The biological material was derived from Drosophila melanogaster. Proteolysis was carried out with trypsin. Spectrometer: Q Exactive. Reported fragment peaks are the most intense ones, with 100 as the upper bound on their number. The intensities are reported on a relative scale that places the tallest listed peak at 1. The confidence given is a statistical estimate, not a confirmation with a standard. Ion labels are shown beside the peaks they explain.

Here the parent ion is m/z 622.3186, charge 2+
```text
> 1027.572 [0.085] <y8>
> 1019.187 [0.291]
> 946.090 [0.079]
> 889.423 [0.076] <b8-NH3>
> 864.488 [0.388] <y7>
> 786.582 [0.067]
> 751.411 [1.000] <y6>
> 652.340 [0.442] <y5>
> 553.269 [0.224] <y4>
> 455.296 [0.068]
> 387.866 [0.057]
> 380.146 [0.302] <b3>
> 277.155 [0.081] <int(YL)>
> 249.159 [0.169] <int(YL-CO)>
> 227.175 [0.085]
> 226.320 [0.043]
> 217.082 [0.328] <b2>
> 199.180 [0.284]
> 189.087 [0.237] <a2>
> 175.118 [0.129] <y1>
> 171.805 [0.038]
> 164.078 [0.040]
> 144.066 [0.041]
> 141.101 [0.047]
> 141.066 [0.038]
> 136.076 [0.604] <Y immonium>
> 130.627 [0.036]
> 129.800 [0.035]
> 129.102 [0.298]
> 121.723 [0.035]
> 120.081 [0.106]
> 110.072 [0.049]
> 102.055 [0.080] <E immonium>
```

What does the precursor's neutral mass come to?
1242.623 Da. Working: subtract the proton mass 1.00728 from the m/z, then multiply by 2.

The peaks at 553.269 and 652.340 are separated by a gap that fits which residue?
Between the peaks lies a gap of 99.071, matching valine (V), for which the residue mass is 99.068.

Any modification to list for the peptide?
Nope.

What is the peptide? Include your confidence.
  SEYLVVTNYR (99%)